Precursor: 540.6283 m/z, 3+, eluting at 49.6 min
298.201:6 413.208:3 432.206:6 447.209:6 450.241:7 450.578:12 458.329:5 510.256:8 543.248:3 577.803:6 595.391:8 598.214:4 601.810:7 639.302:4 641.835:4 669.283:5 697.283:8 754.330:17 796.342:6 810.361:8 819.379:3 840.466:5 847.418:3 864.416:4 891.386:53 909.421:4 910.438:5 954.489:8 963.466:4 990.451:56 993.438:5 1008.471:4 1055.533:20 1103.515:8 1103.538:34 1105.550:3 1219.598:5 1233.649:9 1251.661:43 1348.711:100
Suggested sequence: VTAPC[Propionamide]TPLRGPPSPR
Chance of being right: 0.60
Next best: none found
Observed mass: 1618.863 Da
Fragment ions: 1251.661 y11 | 450.241 y12^3 | 1348.711 b13 | 1233.649 y11-H2O | 450.578 y12^3 13C

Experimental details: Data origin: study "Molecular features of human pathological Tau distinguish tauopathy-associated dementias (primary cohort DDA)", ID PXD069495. This sample is of Homo sapiens origin. Protease for the digest: trypsin. Measurements were performed with timsTOF Pro as the instrument.